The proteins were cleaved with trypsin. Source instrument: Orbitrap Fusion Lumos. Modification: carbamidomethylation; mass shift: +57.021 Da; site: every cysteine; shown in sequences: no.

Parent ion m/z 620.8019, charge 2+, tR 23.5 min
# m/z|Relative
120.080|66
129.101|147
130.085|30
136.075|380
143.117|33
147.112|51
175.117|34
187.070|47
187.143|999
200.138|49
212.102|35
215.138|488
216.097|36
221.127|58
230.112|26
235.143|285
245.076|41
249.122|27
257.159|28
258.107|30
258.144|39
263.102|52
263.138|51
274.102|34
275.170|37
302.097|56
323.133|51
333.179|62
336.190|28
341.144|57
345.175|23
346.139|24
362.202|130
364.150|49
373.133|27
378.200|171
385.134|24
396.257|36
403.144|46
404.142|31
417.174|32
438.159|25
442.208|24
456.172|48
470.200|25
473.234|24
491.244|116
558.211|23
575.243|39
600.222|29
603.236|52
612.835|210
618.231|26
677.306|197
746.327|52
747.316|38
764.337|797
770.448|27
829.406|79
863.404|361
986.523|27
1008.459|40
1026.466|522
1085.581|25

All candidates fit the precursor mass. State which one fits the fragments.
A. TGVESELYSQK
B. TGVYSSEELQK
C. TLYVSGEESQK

C, peptide TLYVSGEESQK.

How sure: 0.99
Annotation: 187.143 = a2, 764.337 = y7, 1026.466 = y9, 215.138 = b2, 136.075 = Y immonium, 863.404 = y8, 235.143 = int(YV-CO), 677.306 = y6, 378.200 = b3, 129.101 = y1-H2O, 362.202 = y3, 491.244 = y4, 746.327 = y7-H2O, 263.138 = int(YV), 147.112 = y1, 187.070 = int(GE), 403.144 = int(SGEE), 1008.459 = y9-H2O, 258.144 = y2-NH3, 747.316 = y7-NH3, 275.170 = y2, 216.097 = int(SQ), 274.102 = int(SGE), 130.085 = y1-NH3, 257.159 = y2-H2O, 473.234 = y4-H2O, 345.175 = y3-NH3